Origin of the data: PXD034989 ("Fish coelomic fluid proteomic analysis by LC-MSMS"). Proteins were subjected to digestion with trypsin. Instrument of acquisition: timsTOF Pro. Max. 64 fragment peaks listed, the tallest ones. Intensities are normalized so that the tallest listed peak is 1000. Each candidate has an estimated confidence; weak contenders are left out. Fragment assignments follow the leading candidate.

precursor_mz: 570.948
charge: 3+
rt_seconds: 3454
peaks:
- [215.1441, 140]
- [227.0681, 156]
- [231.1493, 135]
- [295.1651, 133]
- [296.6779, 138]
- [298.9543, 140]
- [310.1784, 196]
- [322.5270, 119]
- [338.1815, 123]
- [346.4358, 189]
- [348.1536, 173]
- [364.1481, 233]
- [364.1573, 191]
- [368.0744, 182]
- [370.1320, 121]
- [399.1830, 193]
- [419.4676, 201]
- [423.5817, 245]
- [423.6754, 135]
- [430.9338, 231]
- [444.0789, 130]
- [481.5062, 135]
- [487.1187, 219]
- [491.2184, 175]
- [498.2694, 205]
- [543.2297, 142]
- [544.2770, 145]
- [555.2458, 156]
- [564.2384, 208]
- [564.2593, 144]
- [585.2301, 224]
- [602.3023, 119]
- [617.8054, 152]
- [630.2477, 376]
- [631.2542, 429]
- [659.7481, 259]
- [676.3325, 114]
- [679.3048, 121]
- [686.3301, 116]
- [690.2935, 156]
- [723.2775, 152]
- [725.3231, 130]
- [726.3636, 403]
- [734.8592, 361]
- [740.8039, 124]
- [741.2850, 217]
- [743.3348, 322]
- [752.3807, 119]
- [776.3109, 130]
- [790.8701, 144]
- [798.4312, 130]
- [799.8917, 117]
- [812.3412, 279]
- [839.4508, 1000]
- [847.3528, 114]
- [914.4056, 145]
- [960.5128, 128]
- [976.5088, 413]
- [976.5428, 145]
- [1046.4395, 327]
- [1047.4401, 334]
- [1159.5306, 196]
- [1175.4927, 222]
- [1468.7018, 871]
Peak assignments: 310.18 = y2, 338.18 = internal HLS, 544.28 = y9-18^2, 617.81 = y10^2, 726.36 = y6, 734.86 = y12^2, 790.87 = y13-17^2, 839.45 = y7, 976.51 = y8, 1468.70 = y12
First choice: LESFEEHLSTDIYK [probable]
PTMs: none
Chemical formula: C77H115N17O27
Calculated mass: 1709.8148 Da
Explained intensity: 28%
From protein: Complement C3-like (LOC116064053, A0A8D0AA77)
Order not shown by the fragments: L1-E2, S3-F4, S9-I12, Y13-K14